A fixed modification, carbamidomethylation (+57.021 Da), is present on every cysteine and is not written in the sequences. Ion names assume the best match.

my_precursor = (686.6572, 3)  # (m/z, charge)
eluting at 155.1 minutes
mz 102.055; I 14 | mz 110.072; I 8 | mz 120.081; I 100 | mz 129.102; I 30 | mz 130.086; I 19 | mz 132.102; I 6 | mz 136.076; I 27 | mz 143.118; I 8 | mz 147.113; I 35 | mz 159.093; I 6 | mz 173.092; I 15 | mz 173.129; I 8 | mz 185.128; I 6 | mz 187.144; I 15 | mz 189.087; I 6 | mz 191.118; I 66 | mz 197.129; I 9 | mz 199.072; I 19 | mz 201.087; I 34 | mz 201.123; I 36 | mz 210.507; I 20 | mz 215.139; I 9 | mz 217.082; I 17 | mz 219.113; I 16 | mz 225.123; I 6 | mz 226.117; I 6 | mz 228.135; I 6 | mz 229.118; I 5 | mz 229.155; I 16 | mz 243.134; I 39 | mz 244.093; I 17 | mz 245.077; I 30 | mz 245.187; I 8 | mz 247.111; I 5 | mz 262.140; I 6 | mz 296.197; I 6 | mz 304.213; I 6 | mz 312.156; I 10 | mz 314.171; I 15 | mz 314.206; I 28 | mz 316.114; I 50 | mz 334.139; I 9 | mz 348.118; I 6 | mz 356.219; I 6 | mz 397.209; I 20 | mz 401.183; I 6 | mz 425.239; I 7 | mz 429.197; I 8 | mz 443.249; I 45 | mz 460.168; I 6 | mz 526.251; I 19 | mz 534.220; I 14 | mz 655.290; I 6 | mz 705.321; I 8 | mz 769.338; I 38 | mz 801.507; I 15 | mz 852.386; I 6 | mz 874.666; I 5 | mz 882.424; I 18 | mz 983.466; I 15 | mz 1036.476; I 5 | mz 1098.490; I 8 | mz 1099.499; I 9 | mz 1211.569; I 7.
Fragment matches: 102.055 is immonium E, 120.081 is immonium F, 129.102 is y1-H2O, 130.086 is y1-NH3, 136.076 is immonium Y, 147.113 is y1, 191.118 is a2, 219.113 is b2, 314.171 is internal EAI, 316.114 is internal DEA, 334.139 is b3, 397.209 is y3, 429.197 is internal DEAI, 443.249 is internal LDTL, 460.168 is internal NEES, 526.251 is y4, 534.220 is b5, 655.290 is y5, 769.338 is y6, 882.424 is y7, 983.466 is y8, 1098.490 is y9, 1099.499 is y9 M+1, 1211.569 is y10
Assignment: AFDEAIAELDTLNEESYK [very high]
Modifications: none
Calculated mass: 2056.9477 Da
Explained intensity: 55%
Bond coverage: 12 of 17
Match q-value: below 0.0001
Protein: 14-3-3 protein beta/alpha (YWHAB, P31946)
Position in protein: 197-214
Observed mass: 2056.950 Da
Specificity: one end was not made by the enzyme

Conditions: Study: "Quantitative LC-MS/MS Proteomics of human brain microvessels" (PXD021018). Species sampled: Homo sapiens. Label-free quantitative proteomics of microvessels isolated from human brain samples to measure drug-metabolizing enzymes, transporters and other proteins for use in physiologically based pharmacokinetic models. The samples are individual donor brains. Sample conditions: material: brain microvessels; extract: tryptic peptides (FASP). Proteins were cut into peptides with trypsin. Spectra were acquired by HCD fragmentation; the instrument was Q Exactive HF.